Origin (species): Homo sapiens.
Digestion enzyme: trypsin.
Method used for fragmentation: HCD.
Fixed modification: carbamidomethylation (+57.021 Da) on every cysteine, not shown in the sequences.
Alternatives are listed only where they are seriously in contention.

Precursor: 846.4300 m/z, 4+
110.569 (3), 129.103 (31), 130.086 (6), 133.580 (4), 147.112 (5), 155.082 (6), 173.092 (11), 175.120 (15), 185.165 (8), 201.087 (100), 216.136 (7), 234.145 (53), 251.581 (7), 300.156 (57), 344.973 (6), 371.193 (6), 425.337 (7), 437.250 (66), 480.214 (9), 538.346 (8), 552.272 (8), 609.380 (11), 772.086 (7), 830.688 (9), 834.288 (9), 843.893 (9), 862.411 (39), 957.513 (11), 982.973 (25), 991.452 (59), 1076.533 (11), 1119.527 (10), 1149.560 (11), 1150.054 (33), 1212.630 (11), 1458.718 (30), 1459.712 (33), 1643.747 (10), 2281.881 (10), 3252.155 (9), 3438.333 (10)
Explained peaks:
175.120,y1 +R
437.250,y3 +YV
862.411,y6 +YFD
991.452,y7 +E
982.973,y14(2+)
1149.560,y17(2+) +FSV
201.087,b2 +AE
300.156,b3 +V
957.513,b9
173.092,a2
Proposed sequence: AEVIAGRM[+15.9949]LKFSVFYRNQHKEYFDYVR, 90%
Modified residues: oxidation on M8
Molecular formula: C156H232N42O41S
Calculated mass: 3381.7081 Da
Share of listed intensity explained: 51%
Bonds covered: 9 of 26
From protein: Phytanoyl-CoA hydroxylase-interacting protein-like (PHYHIPL, Q96FC7)
Protein positions: 173-199
Precursor neutral mass: 3381.691 Da